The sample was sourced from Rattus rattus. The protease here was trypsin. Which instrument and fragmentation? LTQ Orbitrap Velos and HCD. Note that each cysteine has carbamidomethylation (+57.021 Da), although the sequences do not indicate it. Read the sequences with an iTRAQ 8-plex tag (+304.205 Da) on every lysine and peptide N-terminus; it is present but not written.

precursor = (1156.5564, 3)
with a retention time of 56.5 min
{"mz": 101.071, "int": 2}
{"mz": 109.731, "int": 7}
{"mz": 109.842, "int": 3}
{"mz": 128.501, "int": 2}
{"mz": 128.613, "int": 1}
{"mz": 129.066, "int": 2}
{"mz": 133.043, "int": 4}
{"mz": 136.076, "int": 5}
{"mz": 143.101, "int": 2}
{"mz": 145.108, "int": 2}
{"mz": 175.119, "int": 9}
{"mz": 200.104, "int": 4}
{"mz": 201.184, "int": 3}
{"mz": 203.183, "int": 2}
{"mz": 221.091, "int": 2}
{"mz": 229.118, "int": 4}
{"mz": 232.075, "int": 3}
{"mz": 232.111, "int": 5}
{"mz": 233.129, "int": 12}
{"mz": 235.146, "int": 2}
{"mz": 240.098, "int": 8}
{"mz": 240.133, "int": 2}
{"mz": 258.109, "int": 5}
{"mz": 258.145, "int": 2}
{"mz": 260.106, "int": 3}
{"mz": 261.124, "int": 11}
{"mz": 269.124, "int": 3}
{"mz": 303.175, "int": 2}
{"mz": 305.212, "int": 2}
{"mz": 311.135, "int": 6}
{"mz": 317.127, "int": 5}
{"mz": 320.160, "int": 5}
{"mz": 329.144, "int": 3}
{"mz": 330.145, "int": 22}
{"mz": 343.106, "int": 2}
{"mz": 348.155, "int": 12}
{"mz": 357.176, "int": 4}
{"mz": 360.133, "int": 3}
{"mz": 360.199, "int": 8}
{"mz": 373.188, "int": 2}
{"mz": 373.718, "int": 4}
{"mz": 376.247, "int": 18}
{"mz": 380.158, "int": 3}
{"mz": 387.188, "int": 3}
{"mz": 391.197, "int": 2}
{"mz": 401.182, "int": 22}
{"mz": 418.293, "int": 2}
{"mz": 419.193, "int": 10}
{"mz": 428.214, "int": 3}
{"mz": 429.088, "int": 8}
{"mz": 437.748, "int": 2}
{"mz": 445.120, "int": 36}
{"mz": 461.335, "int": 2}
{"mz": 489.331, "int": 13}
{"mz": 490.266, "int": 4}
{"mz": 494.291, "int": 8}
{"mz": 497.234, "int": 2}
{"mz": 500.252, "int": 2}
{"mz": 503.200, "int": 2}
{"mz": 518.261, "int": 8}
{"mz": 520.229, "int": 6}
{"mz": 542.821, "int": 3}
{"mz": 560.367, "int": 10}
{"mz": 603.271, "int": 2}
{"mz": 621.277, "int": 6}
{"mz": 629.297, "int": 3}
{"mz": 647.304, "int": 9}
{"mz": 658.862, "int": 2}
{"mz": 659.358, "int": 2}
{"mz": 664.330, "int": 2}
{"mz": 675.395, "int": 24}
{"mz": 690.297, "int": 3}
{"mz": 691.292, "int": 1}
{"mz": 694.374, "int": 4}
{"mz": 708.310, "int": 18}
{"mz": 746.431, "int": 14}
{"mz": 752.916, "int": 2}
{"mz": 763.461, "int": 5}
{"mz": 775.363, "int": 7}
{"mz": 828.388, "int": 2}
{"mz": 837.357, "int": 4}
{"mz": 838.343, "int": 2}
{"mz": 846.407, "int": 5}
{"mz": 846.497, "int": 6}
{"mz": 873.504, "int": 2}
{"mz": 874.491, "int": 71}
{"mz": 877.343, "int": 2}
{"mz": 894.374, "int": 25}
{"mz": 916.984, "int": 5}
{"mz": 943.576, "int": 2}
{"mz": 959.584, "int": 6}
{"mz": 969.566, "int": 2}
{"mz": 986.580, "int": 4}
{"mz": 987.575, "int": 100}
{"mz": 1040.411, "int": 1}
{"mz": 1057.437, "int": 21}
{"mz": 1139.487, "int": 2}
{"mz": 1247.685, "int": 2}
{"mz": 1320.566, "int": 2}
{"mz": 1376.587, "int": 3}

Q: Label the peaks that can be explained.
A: 175.119 is y1 | 303.175 is y2 | 360.199 is y3 | 520.229 is y4 | 621.277 is y5 | 311.135 is y5 2+ | 708.310 is y6 | 837.357 is y7 | 894.374 is y8 | 1057.437 is y9 | 1376.587 is y12 | 376.247 is b1 | 489.331 is b2 | 560.367 is b3 | 675.395 is b4 | 746.431 is b5 | 874.491 is b6 | 987.575 is b7 | 1247.685 is b9 | 503.200 is y4-NH3 | 603.271 is y5-H2O | 690.297 is y6-H2O | 691.292 is y6-NH3 | 877.343 is y8-NH3 | 1040.411 is y9-NH3 | 1139.487 is y10-NH3 | 969.566 is b7-H2O | 461.335 is a2 | 846.497 is a6 | 959.584 is a7 | 200.104 is int. AQ | 221.091 is int. GY | 229.118 is int. VE | 232.075 is int. AC | 232.111 is int. CV-CO | 233.129 is int. PY-CO | 240.098 is int. EQ-H2O | 240.133 is int. SAV-H2O | 258.109 is int. EQ | 258.145 is int. SAV | 260.106 is int. CV | 261.124 is int. PY | 317.127 is int. CVG | 320.160 is int. VGY | 329.144 is int. EQA | 330.145 is int. PYS-H2O | 348.155 is int. PYS | 357.176 is int. VEQ | 360.133 is int. QAC | 387.188 is int. SAVE | 419.193 is int. PYSA | 428.214 is int. DAQI | 518.261 is int. PYSAV | 647.304 is int. PYSAVE | 101.071 is imm(Q) | 133.043 is imm(C(cam)) | 136.076 is imm(Y) | 305.212 is cleaved tag

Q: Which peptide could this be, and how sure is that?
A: ALADAQIPYSAVEQACVGYVYGESTCGQR
Chance of being right: 0.99

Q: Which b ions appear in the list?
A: b1, b2, b3, b4, b5, b6, b7 and b9.

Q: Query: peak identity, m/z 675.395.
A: That's b4 at m/z 675.395, in other words the first 4 residues (ALAD), charge 1+.

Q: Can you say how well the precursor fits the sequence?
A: Expected m/z 1156.5553; deviation +1.0 ppm.

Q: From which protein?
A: Sterol carrier protein 2 (Scp2, A6JYU0, Rattus norvegicus), residues 46 to 74.